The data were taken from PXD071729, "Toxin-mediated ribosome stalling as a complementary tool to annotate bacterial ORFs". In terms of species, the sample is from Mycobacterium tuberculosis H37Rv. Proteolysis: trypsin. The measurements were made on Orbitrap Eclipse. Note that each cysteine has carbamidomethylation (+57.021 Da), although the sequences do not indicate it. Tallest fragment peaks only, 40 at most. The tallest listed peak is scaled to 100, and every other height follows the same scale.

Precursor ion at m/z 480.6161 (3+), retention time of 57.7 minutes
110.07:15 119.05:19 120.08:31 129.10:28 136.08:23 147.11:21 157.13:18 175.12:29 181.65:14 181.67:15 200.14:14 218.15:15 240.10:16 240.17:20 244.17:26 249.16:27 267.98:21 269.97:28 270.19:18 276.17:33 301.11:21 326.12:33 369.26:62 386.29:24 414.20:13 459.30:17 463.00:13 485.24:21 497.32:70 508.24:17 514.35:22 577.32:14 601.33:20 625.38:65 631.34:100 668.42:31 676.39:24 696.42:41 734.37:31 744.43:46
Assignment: RLVQQAIGDQLAK
Estimated confidence: high, 99%
Mods: none; Calculated monoisotopic mass: 1438.8256 Da; Share of listed intensity explained: 51%; Source protein: Chaperone protein ClpB (clpB, P9WPD1); Position in protein: 809-821; Protein's organism: Mycobacterium tuberculosis; Residues the ladder does not order: R1-L2, G8-L11
Marked peaks: 129.10 = y1-H2O; 147.11 = y1; 200.14 = y2-H2O; 218.15 = y2; 249.16 = b4^2+; 270.19 = b2; 301.11 = internal GDQ; 369.26 = b3; 497.32 = b4; 577.32 = y11-NH3^2+; 625.38 = b5; 631.34 = y6; 668.42 = a6; 696.42 = b6; 744.43 = y7